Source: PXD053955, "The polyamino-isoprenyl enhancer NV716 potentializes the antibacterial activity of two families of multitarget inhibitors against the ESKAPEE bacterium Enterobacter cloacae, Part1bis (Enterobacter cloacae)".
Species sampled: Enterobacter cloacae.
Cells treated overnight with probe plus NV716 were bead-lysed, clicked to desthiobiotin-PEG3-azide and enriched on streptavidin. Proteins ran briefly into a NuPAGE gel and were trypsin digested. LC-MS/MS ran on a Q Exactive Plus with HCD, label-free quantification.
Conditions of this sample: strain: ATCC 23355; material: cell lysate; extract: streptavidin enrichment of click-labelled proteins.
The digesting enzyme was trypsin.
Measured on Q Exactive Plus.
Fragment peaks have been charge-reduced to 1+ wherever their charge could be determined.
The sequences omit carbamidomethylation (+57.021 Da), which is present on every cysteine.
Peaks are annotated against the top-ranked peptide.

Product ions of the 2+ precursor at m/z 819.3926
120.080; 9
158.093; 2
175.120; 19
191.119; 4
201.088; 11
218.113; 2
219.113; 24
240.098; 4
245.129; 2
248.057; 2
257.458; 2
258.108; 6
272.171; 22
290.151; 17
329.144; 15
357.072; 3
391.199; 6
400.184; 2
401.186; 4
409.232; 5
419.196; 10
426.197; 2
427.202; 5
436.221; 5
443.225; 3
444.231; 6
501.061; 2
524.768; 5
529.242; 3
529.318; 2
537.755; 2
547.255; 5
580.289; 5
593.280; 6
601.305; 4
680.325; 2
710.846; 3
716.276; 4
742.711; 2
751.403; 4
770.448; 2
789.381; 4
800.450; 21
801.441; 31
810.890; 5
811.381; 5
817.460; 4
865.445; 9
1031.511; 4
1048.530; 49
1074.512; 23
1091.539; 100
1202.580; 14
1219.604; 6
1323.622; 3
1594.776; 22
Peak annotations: 120.080 = Imm-F; 158.093 = y1-17; 175.120 = y1; 191.119 = a2; 201.088 = internal-AE; 219.113 = b2; 240.098 = internal-EQ-18; 258.108 = internal-EQ; 272.171 = y2; 290.151 = b3; 329.144 = internal-AEQ; 391.199 = a4; 400.184 = internal-AAEQ; 401.186 = b4-18; 409.232 = y3; 419.196 = b4; 426.197 = internal-AEQP; 529.242 = b5-18; 537.755 = y9-17^2; 547.255 = b5; 601.305 = y10-18^2; 751.403 = y6; 810.890 = parent-17^2; 865.445 = y7; 1074.512 = y9-17; 1091.539 = y9; 1202.580 = y10-17; 1219.604 = y10
Best hit: FAAEQPENGK(carb)NHPR (0.90)
Modified residues: carbamylation on K10 | Error: +0.0 ppm | Intensity explained: 62% | Bond coverage: 9 of 13 | Order taken from the database: F1-A2, P6-E7, G9-N11